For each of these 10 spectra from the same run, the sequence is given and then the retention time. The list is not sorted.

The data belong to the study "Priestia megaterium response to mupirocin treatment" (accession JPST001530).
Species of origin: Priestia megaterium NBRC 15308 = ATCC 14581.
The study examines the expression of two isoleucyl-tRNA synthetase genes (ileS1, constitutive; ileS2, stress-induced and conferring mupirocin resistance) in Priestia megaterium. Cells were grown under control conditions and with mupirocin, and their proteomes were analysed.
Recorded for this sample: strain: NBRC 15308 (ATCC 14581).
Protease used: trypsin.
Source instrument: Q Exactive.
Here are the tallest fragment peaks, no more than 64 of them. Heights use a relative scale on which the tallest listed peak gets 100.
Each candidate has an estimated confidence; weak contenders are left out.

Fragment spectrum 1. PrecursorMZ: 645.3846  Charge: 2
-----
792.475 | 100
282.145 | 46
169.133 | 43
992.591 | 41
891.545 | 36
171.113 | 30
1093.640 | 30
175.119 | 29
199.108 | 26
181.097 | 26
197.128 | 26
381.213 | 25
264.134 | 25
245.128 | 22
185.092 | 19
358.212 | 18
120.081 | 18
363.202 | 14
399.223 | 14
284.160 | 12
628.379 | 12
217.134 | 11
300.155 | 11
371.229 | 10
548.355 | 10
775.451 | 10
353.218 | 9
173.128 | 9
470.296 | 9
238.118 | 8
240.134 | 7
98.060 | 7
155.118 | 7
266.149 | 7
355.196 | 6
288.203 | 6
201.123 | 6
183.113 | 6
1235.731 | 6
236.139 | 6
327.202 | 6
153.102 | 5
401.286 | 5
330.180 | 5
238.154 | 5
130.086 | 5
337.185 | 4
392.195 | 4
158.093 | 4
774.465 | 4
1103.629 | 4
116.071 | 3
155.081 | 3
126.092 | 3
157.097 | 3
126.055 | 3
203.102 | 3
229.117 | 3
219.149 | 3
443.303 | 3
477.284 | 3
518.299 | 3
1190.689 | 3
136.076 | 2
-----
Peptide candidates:
1. VPTTVFPFILR (confident)
Identified fragments: imm F (120.08) | y1-NH3 (158.09) | a2 (169.13) | internal-PT-CO (171.11) | internal-TV-CO (173.13) | y1 (175.12) | internal-PT-H2O (181.10) | internal-TV-H2O (183.11) | internal-TT-H2O (185.09) | b2 (197.13) | internal-PT (199.11) | internal-TV (201.12) | internal-TT (203.10) | internal-FP-CO (217.13) | internal-FP (245.13) | internal-PTT-H2O (282.15) | y2 (288.20) | internal-PTT (300.16) | internal-PFI (358.21) | a4 (371.23) | b4-H2O (381.21) | internal-FPF (392.20) | b4 (399.22) | y3 (401.29) | y4 (548.36) | y5-NH3 (628.38) | y6-NH3 (775.45) | y6 (792.48) | y7 (891.55) | y8 (992.59) | y9 (1093.64) | y10 (1190.69)
RT: 99.5 min

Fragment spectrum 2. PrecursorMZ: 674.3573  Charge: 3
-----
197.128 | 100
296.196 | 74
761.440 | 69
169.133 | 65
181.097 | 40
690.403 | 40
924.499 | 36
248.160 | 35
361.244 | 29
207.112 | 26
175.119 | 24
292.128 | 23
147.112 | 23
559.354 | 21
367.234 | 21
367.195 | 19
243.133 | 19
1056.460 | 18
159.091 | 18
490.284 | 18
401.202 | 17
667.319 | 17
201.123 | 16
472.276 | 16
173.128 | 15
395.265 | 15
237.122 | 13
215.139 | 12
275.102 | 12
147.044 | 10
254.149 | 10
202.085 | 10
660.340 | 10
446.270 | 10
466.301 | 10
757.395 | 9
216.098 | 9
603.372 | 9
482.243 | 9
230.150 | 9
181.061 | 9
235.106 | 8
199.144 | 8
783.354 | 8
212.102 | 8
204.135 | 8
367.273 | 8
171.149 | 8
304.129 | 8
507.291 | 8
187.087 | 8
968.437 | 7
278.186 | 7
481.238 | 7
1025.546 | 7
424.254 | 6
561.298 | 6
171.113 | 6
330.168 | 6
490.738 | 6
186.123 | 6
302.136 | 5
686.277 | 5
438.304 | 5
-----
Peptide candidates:
1. VPVVAGTGSNNTYASIELTK (confident)
Identified fragments: y1 (147.11) | a2 (169.13) | internal-VA (171.11) | internal-VV-CO (171.15) | internal-SI-CO (173.13) | b2 (197.13) | internal-VV (199.14) | internal-SI (201.12) | internal-YA-CO (207.11) | internal-LT (215.14) | internal-NT (216.10) | y2-H2O (230.15) | internal-YA (235.11) | internal-IE (243.13) | y2 (248.16) | b3-H2O (278.19) | b3 (296.20) | internal-SIE (330.17) | y3 (361.24) | internal-PVVA (367.23) | a4 (367.27) | b4 (395.27) | internal-ASIE (401.20) | internal-PVVAG (424.25) | a5 (438.30) | b5 (466.30) | y4-H2O (472.28) | y4 (490.28) | y10-H2O²⁺ (561.30) | y5 (603.37) | y6 (690.40) | y7 (761.44) | y8 (924.50) | y9 (1025.55)
RT: 64.5 min

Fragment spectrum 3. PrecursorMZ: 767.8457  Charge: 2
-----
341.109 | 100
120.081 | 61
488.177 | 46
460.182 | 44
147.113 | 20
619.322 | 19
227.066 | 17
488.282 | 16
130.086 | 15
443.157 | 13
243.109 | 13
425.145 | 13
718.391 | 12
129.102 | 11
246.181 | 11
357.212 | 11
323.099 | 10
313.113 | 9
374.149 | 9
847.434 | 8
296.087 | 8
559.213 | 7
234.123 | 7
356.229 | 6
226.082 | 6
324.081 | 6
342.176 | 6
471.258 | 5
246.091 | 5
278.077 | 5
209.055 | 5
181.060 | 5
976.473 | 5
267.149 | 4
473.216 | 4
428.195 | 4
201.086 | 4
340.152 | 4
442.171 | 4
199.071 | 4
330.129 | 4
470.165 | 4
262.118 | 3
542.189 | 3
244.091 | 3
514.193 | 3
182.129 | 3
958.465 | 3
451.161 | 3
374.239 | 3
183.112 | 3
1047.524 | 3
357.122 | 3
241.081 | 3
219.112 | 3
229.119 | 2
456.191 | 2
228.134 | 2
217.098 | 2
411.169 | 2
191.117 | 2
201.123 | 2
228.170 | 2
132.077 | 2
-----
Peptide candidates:
1. [Gln->pyro-Glu]-QDNFAEEVMNQVK (confident)
Identified fragments: imm F (120.08) | y1-H2O (129.10) | y1-NH3 (130.09) | y1 (147.11) | internal-FA-CO (191.12) | a2 (199.07) | internal-AE (201.09) | internal-EV-CO (201.12) | b2-H2O (209.06) | internal-FA (219.11) | b2 (227.07) | internal-QV (228.13) | y2-H2O (228.17) | internal-EV (229.12) | internal-NF-CO (234.12) | internal-NQ (243.11) | internal-MN (246.09) | y2 (246.18) | internal-NF (262.12) | a3 (313.11) | b3-H2O (323.10) | b3-NH3 (324.08) | internal-AEE (330.13) | b3 (341.11) | internal-NQV (342.18) | y3-H2O (356.23) | y3-NH3 (357.21) | internal-MNQ (374.15) | y3 (374.24) | a4 (460.18) | b4-H2O (470.17) | y4-NH3 (471.26) | internal-VMNQ (473.22) | b4 (488.18) | y4 (488.28) | b5-NH3 (542.19) | b5 (559.21) | y5 (619.32) | y6 (718.39) | y7 (847.43) | y8-H2O (958.47) | y8 (976.47)
RT: 100.9 min

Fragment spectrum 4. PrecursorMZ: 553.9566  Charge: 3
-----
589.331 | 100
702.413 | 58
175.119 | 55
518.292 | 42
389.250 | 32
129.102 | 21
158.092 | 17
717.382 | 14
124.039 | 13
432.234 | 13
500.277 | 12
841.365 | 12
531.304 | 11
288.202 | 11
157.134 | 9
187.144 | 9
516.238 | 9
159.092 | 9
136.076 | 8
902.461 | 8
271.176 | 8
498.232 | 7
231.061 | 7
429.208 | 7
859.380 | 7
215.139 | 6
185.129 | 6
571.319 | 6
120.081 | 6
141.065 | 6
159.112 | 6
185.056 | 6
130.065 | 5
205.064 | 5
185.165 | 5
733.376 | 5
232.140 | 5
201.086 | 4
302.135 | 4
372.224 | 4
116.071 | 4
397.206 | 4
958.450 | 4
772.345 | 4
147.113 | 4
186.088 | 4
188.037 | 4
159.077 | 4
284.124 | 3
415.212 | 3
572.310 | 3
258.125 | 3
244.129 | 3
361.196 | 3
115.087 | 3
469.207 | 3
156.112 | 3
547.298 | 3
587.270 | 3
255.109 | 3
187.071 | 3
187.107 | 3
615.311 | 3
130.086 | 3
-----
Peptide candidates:
1. DDLKDGGASVLAETIR (confident)
Identified fragments: internal-AS-H2O (141.07) | internal-LA-CO (157.13) | y1-NH3 (158.09) | internal-AS (159.08) | internal-SV-CO (159.11) | y1 (175.12) | internal-LA (185.13) | internal-GGA (186.09) | internal-SV (187.11) | internal-TI-CO (187.14) | internal-AE (201.09) | internal-TI (215.14) | b2 (231.06) | internal-KD (244.13) | y2-NH3 (271.18) | internal-AET-H2O (284.12) | y2 (288.20) | internal-AET (302.14) | y3-NH3 (372.22) | y3 (389.25) | y4-H2O (500.28) | y4 (518.29) | y5-H2O (571.32) | y5-NH3 (572.31) | b5 (587.27) | y5 (589.33) | y6 (702.41) | b8 (772.35) | b9-H2O (841.37) | b9 (859.38) | b10 (958.45)
RT: 65.5 min

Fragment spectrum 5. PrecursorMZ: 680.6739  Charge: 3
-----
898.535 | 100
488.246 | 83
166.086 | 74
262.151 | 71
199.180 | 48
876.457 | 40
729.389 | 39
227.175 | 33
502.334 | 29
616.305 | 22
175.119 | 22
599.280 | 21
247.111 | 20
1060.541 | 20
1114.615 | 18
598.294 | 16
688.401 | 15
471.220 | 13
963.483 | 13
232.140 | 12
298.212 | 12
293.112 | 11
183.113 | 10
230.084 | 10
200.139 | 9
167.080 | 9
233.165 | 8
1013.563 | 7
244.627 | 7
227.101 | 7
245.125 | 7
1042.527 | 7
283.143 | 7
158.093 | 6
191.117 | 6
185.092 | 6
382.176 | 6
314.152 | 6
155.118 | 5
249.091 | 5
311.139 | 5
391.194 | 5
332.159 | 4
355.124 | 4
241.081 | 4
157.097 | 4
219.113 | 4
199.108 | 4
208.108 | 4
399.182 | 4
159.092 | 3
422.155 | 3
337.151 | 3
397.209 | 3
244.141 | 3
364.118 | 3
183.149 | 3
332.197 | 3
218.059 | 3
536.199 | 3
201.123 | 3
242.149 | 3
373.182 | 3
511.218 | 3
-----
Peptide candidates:
1. LLAFYEENPSFIQPESR (confident)
Identified fragments: internal-PS-CO (157.10) | y1-NH3 (158.09) | internal-PS-H2O (167.08) | y1 (175.12) | internal-PS (185.09) | internal-AF-CO (191.12) | internal-PE-CO (199.11) | a2 (199.18) | internal-AF (219.11) | internal-PE (227.10) | b2 (227.18) | internal-IQ (242.15) | y2-H2O (244.14) | y4²⁺ (244.63) | y2-NH3 (245.13) | y2 (262.15) | internal-FY-CO (283.14) | internal-YE (293.11) | b3 (298.21) | internal-FY (311.14) | internal-PSF-H2O (314.15) | internal-PSF (332.16) | internal-LAF (332.20) | y3-H2O (373.18) | internal-AFY (382.18) | y3 (391.19) | internal-YEE (422.16) | y4-NH3 (471.22) | y4 (488.25) | internal-AFYE (511.22) | internal-YEEN (536.20) | y5-H2O (598.29) | y5-NH3 (599.28) | y5 (616.31) | y6 (729.39) | y7 (876.46) | y8 (963.48) | y9-H2O (1042.53) | y9 (1060.54)
RT: 94.1 min

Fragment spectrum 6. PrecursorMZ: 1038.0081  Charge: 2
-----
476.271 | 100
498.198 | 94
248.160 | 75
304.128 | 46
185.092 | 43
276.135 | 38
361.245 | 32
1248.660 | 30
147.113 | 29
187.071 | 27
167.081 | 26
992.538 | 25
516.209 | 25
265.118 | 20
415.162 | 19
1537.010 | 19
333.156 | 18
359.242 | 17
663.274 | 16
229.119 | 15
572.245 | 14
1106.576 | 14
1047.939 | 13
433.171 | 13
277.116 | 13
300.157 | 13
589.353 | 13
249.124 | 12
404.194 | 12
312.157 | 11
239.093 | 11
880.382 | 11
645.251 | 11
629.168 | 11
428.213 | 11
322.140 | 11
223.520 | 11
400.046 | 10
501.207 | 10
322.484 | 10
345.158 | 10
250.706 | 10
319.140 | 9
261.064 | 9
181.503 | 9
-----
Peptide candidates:
1. EGYTTFQAANGFQAIDITK (confident)
Identified fragments: y1 (147.11) | b2 (187.07) | y2 (248.16) | internal-AID (300.16) | internal-NGF (319.14) | a3 (322.14) | internal-GFQ (333.16) | y3 (361.25) | internal-GFQA (404.19) | internal-QAID (428.21) | b4-H2O (433.17) | y4 (476.27) | y5 (589.35) | b8-H2O (880.38) | y9 (992.54) | y10 (1106.58) | y12 (1248.66)
RT: 90.2 min

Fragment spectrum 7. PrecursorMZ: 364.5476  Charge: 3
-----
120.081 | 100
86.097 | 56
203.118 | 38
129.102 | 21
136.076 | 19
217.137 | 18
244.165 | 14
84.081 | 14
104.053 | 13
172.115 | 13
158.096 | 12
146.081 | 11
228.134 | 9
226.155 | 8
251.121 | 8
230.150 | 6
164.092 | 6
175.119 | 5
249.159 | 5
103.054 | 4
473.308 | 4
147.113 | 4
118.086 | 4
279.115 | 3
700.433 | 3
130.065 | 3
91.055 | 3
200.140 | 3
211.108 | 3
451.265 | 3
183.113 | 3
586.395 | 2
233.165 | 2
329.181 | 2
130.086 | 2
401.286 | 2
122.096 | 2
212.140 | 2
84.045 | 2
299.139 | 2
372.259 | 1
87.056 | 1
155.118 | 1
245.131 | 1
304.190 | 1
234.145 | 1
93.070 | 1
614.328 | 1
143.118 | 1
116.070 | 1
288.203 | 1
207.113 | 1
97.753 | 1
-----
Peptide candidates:
1. FMINLTKPK (confident)
Identified fragments: imm K-NH3 (84.08) | imm L/I (86.10) | imm N (87.06) | imm M (104.05) | imm F (120.08) | y1-H2O (129.10) | y1-NH3 (130.09) | y1 (147.11) | internal-IN-CO (200.14) | internal-TK-H2O (212.14) | internal-MI-CO (217.14) | y2-H2O (226.16) | internal-IN (228.13) | internal-TK (230.15) | y2 (244.17) | internal-MI (245.13) | a2 (251.12) | b2 (279.12) | internal-NLT (329.18) | y3 (372.26) | y4 (473.31) | y5 (586.40) | y6 (700.43)
RT: 42.0 min

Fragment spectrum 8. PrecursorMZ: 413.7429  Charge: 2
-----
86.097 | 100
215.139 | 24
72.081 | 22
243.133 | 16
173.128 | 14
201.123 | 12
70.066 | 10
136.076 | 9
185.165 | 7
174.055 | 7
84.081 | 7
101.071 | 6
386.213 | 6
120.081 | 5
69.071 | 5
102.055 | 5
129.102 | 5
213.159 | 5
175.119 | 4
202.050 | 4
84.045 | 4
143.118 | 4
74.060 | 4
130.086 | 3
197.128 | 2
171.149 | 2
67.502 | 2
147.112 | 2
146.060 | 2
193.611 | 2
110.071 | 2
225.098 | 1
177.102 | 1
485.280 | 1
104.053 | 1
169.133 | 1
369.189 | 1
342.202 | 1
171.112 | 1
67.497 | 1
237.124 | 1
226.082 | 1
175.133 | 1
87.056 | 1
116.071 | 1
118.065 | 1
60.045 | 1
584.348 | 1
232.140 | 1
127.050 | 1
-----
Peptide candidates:
1. IEVVPNR (probable)
Identified fragments: imm P (70.07) | imm V (72.08) | imm E-H2O (84.05) | imm L/I (86.10) | imm N (87.06) | imm E (102.06) | internal-VP-CO (169.13) | y1 (175.12) | internal-VP (197.13) | a2 (215.14) | b2 (243.13) | b3 (342.20) | y3-NH3 (369.19) | y3 (386.21) | y4 (485.28) | y5 (584.35)
RT: 23.1 min

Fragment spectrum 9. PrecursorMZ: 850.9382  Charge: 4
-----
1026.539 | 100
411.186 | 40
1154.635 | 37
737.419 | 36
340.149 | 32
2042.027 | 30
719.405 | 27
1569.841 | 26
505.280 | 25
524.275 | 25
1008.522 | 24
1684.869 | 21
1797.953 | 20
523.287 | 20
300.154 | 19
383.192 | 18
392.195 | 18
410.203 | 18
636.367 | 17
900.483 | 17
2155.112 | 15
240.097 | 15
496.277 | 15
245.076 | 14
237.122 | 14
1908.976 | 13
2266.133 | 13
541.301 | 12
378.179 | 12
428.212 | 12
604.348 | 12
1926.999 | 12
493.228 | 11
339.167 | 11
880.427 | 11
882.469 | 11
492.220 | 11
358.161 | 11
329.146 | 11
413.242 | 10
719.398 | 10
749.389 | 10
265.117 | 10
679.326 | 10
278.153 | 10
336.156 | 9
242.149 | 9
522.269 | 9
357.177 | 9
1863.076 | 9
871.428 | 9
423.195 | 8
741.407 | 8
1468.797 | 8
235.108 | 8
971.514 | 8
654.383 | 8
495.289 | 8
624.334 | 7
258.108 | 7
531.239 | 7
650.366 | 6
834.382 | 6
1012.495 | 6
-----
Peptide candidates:
1. QLDAIITYAEQLDELDTTNVKPTSHVLNMK (confident)
Identified fragments: internal-YA (235.11) | internal-TY-CO (237.12) | internal-EQ-H2O (240.10) | b2 (242.15) | internal-DE (245.08) | internal-EQ (258.11) | internal-TY (265.12) | y2 (278.15) | internal-LDA (300.15) | internal-AEQ (329.15) | internal-TYA (336.16) | b3-H2O (339.17) | b3-NH3 (340.15) | b3 (357.18) | internal-LDE (358.16) | y3 (392.20) | b4-H2O (410.20) | b4-NH3 (411.19) | internal-LDAI (413.24) | internal-PTSH (423.20) | b4 (428.21) | y4 (505.28) | internal-PTSHV (522.27) | b5-H2O (523.29) | b5-NH3 (524.28) | b5 (541.30) | y5 (604.35) | b6-H2O (636.37) | b6 (654.38) | b7-H2O (737.42) | y6 (741.41) | b8-H2O (900.48) | b9-H2O (971.51) | y9-H2O (1008.52) | y9 (1026.54) | y10 (1154.64) | y13 (1468.80) | y14 (1569.84) | y15 (1684.87) | y16 (1797.95) | y17-H2O (1908.98) | y17 (1927.00) | y18 (2042.03) | y19 (2155.11) | y20-NH3 (2266.13)
RT: 97.9 min

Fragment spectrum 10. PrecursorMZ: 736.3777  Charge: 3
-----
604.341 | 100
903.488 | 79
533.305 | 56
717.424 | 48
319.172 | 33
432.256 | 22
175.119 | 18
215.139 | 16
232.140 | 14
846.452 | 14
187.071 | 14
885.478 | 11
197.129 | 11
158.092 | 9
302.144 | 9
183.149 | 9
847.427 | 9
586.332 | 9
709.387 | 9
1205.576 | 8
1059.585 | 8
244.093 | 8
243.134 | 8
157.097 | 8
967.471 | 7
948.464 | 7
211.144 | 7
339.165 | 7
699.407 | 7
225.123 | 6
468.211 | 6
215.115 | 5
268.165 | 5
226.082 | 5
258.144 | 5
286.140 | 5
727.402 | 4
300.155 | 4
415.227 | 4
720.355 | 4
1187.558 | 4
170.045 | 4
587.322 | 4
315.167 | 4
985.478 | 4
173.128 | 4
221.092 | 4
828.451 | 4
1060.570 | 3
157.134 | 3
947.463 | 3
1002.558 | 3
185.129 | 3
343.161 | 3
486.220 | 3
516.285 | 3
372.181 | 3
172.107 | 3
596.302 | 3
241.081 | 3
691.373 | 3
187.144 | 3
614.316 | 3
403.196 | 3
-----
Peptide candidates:
1. ELNEKIEEYGVGEIATLSGR (confident)
Identified fragments: internal-GV (157.10) | internal-IA-CO (157.13) | y1-NH3 (158.09) | y1 (175.12) | internal-IA (185.13) | internal-GE (187.07) | y2-NH3 (215.12) | a2 (215.14) | internal-YG (221.09) | b2-H2O (225.12) | internal-NE-H2O (226.08) | y2 (232.14) | b2 (243.13) | internal-NE (244.09) | internal-EK (258.14) | internal-VGE (286.14) | internal-GEI (300.16) | y3-NH3 (302.14) | y3 (319.17) | b3-H2O (339.17) | internal-GVGE (343.16) | y4-NH3 (415.23) | y4 (432.26) | b4-H2O (468.21) | b4 (486.22) | y5 (533.31) | y6-H2O (586.33) | b5-H2O (596.30) | y6 (604.34) | b5 (614.32) | a6 (699.41) | b6-H2O (709.39) | y7 (717.42) | b6 (727.40) | y8-H2O (828.45) | y9-H2O (885.48) | y9 (903.49) | b8-H2O (967.47) | b8 (985.48) | y10 (1002.56) | y11 (1059.59) | b10-H2O (1187.56) | b10 (1205.58)
RT: 88.8 min